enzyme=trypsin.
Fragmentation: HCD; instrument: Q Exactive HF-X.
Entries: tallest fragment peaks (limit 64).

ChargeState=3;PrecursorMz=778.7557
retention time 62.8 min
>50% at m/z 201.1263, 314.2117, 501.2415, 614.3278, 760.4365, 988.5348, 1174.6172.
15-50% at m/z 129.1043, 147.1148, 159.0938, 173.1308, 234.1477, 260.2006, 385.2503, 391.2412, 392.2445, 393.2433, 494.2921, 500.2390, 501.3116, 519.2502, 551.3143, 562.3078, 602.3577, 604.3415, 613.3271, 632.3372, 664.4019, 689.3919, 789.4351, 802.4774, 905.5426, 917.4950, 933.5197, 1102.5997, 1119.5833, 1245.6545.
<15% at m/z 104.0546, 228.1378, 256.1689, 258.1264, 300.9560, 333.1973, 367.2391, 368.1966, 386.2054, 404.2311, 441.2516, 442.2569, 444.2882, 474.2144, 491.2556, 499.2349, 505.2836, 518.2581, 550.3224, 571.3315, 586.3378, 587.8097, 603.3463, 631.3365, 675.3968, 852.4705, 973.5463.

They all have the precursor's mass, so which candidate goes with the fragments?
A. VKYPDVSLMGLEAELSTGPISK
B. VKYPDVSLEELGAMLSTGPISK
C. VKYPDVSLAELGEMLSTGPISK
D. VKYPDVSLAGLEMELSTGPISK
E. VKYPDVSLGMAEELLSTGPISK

The answer is VKYPDVSLAELGEMLSTGPISK, option C. Matched b and y ion counts: 8 for A, 9 for B, 12 for C, 9 for D and 8 for E.

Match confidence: very strong
Ions assigned:
imm M: 104.0546
y1-H2O: 129.1043
y1: 147.1148
y2: 234.1477
b7-H2O 2+: 386.2054
b3: 391.2412
y4: 444.2882
y5: 501.3116
y6: 602.3577
y7: 689.3919
y8: 802.4774
y9: 933.5197
b9: 973.5463
b10: 1102.5997
y11: 1119.5833